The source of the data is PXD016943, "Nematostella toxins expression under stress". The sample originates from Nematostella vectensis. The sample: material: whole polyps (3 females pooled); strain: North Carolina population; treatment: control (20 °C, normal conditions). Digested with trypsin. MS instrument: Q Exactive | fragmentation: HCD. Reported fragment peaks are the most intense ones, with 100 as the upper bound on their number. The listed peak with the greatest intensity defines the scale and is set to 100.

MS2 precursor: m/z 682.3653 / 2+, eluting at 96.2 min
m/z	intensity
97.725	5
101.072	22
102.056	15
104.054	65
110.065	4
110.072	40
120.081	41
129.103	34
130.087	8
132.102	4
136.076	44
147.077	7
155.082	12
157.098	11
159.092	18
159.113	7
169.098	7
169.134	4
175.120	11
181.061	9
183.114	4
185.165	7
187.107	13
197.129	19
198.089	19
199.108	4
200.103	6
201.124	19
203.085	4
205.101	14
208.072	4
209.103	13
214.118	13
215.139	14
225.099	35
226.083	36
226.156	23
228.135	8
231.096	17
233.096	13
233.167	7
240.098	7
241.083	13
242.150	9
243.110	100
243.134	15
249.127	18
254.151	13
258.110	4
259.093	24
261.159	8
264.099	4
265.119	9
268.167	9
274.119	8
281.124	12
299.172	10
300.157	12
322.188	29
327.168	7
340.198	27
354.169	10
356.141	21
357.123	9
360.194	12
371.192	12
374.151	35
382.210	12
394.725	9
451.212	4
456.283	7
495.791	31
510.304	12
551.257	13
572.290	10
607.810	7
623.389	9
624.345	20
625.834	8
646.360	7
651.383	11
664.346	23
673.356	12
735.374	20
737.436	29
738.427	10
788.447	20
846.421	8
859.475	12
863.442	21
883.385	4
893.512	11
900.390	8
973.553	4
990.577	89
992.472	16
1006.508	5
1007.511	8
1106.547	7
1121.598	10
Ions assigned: 132.10 [y1] | 340.20 [y3] | 510.30 [y5] | 624.35 [y6] | 737.44 [y7] | 893.51 [y9] | 990.58 [y10] | 495.79 [y10++] | 1121.60 [y11] | 243.11 [b2] | 374.15 [b3] | 322.19 [y3-H2O] | 973.55 [y10-NH3] | 225.10 [b2-H2O] | 226.08 [b2-NH3] | 356.14 [b3-H2O] | 357.12 [b3-NH3] | 1006.51 [b10-H2O] | 1007.51 [b10-NH3] | 572.29 [b11-H2O++] | 607.81 [b12-H2O++] | 101.07 [a1] | 673.36 [precursor-H2O++] | 129.10 [internal GV-CO] | 155.08 [internal PG] | 157.10 [internal GV] | 209.10 [internal HA] | 228.14 [internal IN] | 254.15 [internal PGV] | 104.05 [imm M] | 110.07 [imm H]
Top hit: QNMPGVINGIHAL 0.99
Modified residues: none; Chemical formula: C59H98N18O17S; Theoretical neutral mass: 1362.7078 Da; Mass error: +6.0 ppm; Intensity explained: 48%; Cleavages seen: 8 of 12; From protein: Transgelin (NEMVEDRAFT_v1g161196, A7RPC0); Protein positions: 115-127; Taxon: Nematostella vectensis; Peptide ends: one end was not made by the enzyme; Order taken from the database: Q1-N2, G5-V6, G9-I10, H11-A12